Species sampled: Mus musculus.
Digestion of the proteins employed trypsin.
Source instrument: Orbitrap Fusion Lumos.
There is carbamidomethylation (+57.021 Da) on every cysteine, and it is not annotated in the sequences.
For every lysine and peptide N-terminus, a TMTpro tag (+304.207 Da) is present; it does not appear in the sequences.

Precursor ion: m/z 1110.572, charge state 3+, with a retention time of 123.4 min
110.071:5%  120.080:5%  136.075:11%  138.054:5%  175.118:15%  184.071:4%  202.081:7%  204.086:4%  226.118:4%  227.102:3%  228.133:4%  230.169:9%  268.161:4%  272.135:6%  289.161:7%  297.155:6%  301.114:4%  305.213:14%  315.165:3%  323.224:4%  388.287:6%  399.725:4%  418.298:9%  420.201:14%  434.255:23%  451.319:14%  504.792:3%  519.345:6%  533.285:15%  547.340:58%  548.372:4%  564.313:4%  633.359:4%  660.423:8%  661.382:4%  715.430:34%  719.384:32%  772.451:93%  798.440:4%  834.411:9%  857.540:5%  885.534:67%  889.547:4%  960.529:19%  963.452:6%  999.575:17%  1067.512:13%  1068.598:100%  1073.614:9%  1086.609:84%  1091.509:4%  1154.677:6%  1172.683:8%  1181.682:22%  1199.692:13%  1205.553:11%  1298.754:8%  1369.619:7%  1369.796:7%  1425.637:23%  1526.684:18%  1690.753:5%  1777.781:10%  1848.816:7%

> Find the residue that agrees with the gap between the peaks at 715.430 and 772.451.
With a residue mass of 57.021, glycine (G) matches the gap of 57.021.

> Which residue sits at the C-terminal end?
Arginine, i.e. R.

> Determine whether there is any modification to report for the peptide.
Modifications to report: none.

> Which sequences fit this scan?
1. ELPAGINSIVAIASYTGYNQEDSVIMNR	0.99

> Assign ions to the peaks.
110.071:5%[?]  120.080:5%[?]  136.075:11%[imm. Y]  138.054:5%[?]  175.118:15%[y1]  184.071:4%[int NS-H2O]  202.081:7%[int NS]  204.086:4%[?]  226.118:4%[int PAG]  227.102:3%[?]  228.133:4%[int IN]  230.169:9%[?]  268.161:4%[?]  272.135:6%[y2-NH3]  289.161:7%[y2]  297.155:6%[int INS-H2O]  301.114:4%[?]  305.213:14%[intact tag]  315.165:3%[int INS]  323.224:4%[?]  388.287:6%[?]  399.725:4%[?]  418.298:9%[?]  420.201:14%[y3]  434.255:23%[b1]  451.319:14%[?]  504.792:3%[?]  519.345:6%[a2]  533.285:15%[y4]  547.340:58%[b2]  548.372:4%[?]  564.313:4%[?]  633.359:4%[?]  660.423:8%[?]  661.382:4%[?]  715.430:34%[b4]  719.384:32%[y6]  772.451:93%[b5]  798.440:4%[?]  834.411:9%[y7]  857.540:5%[a6]  885.534:67%[b6]  889.547:4%[?]  960.529:19%[?]  963.452:6%[y8]  999.575:17%[b7]  1067.512:13%[?]  1068.598:100%[b8-H2O]  1073.614:9%[?]  1086.609:84%[b8]  1091.509:4%[y9]  1154.677:6%[?]  1172.683:8%[?]  1181.682:22%[b9-H2O]  1199.692:13%[b9]  1205.553:11%[y10]  1298.754:8%[b10]  1369.619:7%[?]  1369.796:7%[b11]  1425.637:23%[y12]  1526.684:18%[y13]  1690.753:5%[?]  1777.781:10%[?]  1848.816:7%[?]

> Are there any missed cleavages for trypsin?
No site was missed.